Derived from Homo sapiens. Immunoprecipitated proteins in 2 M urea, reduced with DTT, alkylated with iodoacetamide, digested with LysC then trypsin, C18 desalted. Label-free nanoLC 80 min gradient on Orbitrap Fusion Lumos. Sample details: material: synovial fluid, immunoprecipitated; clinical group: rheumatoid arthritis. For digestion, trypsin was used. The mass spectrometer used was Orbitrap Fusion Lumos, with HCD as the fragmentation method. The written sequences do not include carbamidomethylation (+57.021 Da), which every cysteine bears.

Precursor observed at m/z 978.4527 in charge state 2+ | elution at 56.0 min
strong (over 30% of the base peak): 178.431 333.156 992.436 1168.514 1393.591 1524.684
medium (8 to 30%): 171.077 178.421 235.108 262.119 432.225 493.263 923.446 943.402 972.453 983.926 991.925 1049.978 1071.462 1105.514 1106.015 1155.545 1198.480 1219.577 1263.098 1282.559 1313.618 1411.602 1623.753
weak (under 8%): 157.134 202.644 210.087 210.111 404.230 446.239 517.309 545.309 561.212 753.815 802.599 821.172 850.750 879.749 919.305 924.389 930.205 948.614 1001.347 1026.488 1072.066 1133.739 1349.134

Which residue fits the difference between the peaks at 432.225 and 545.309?
The distance between the peaks is 113.084, which fits the residue mass of leucine or isoleucine (L/I), 113.084.

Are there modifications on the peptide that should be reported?
Yes, formylation on T6.

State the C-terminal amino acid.
K, that is, lysine.

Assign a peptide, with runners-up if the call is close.
FNAVLT[Formyl]NPQGDYDTSTGK
Confidence: 90%
Other contenders: none close

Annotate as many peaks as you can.
262.12: b2+, 333.16: b3+, 404.23: a4+, 432.23: b4+, 493.26: y5+, 545.31: b5+, 943.40: y9+, 1071.46: y10+, 1168.51: y11+, 1282.56: y12+, 1393.59: y13-H2O+, 1411.60: y13+, 1524.68: y14+, 1623.75: y15+

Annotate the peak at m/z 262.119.
The ion b2+ gives the peak at m/z 262.119; it corresponds to the first 2 residues (FN), charge 1+.

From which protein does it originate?
Complement C1q subcomponent subunit C (C1QC, P02747), residues 140 to 157.